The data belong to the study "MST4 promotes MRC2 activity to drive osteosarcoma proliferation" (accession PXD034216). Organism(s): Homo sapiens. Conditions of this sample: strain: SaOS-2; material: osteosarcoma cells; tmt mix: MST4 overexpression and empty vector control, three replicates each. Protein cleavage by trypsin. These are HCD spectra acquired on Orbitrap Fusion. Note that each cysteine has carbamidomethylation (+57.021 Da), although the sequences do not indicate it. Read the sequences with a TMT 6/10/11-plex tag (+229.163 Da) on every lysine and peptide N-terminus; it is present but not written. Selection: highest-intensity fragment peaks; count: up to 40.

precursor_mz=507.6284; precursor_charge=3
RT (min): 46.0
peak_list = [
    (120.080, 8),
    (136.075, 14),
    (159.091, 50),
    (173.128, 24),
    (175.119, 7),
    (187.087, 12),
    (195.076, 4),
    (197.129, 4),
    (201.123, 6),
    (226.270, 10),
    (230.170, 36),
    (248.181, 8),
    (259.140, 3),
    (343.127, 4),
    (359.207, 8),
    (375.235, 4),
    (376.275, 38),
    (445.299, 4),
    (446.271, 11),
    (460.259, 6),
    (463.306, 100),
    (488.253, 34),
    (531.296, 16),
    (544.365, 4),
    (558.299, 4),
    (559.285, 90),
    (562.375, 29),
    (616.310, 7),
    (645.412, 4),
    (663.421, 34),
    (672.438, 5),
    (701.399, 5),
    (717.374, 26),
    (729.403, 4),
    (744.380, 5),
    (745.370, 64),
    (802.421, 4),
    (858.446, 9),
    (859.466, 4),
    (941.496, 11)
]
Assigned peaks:
  376.275 y1+ +K
  463.306 y2+ +S
  562.375 y3+ +V
  663.421 y4+ +T
  359.207 b1+ +E
  488.253 b2+ +E
  559.285 b3+ +A
  745.370 b4+ +W
  858.446 b5+ +I
  445.299 y2-H2O+
  544.365 y3-H2O+
  645.412 y4-H2O+
  941.496 b6-H2O+
  460.259 a2+
  531.296 a3+
  717.374 a4+
  173.128 int(TV-CO)
  201.123 int(TV)
  159.091 immonium W
  230.170 whole tag
Possible identities:
* EEAWITVSK - almost certain
PTMs: only the fixed ones
Chemical formula: C64[13C]8H115N13[15N]2O20
Theoretical neutral mass: 1519.8652 Da
Cleavages seen: 8 of 8
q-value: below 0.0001
Source protein: Cytochrome P450 20A1 (CYP20A1, Q6UW02)
Protein's organism: Homo sapiens
Precursor neutral mass: 1519.863 Da